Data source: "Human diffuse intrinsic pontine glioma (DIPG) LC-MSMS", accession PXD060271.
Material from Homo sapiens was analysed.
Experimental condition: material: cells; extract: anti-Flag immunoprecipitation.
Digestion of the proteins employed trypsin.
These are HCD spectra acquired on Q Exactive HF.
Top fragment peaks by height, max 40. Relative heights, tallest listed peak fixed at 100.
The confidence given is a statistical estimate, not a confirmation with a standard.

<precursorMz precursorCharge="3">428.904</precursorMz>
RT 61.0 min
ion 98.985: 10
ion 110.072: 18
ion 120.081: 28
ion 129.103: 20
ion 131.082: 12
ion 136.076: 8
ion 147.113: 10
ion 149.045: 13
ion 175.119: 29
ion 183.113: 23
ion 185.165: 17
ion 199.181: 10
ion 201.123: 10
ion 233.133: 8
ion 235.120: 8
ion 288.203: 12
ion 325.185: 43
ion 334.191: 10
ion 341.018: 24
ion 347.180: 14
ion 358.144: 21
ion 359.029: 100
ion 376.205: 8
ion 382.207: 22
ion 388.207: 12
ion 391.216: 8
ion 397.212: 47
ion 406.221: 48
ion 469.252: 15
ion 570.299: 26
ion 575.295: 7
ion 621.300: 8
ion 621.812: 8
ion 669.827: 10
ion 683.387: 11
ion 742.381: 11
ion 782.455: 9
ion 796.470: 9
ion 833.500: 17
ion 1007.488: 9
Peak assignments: 110.072 -> imm. H | 129.103 -> y1-H2O | 147.113 -> y1 | 201.123 -> a2 | 358.144 -> b3-H2O | 469.252 -> y4 | 570.299 -> y5 | 683.387 -> y6 | 796.470 -> y7
Best candidate: EVM[+15.9949]ILITGAH[+57.0215]K
Estimated confidence: 0.70
Lower-ranked matches: none close